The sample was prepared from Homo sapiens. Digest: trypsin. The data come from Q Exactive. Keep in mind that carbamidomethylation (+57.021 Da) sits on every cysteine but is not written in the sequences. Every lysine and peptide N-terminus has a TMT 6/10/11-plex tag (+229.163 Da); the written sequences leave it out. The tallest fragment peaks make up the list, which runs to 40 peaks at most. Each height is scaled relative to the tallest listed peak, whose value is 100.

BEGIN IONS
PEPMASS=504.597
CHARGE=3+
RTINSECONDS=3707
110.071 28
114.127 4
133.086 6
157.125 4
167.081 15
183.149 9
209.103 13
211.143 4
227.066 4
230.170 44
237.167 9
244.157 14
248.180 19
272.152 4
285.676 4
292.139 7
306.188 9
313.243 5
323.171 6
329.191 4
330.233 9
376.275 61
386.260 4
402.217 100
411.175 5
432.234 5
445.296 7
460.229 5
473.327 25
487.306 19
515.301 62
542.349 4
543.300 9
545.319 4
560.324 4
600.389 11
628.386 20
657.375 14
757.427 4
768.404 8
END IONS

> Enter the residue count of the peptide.
Residue count: 9.

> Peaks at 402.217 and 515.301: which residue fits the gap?
The difference is 113.084, which corresponds to leucine or isoleucine (L/I), residue mass 113.084.

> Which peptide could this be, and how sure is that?
1) GDLLEDS(ph)PK - 99%

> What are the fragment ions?
230.17 -> intact tag | 237.17 -> y2²⁺ | 329.19 -> y4-H3PO4²⁺ | 376.28 -> y1 | 402.22 -> b2 | 473.33 -> y2 | 487.31 -> a3 | 515.30 -> b3 | 542.35 -> y3-H3PO4 | 600.39 -> a4 | 628.39 -> b4 | 657.38 -> y4-H3PO4 | 757.43 -> b5

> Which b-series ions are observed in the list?
b2, b3, b4 and b5.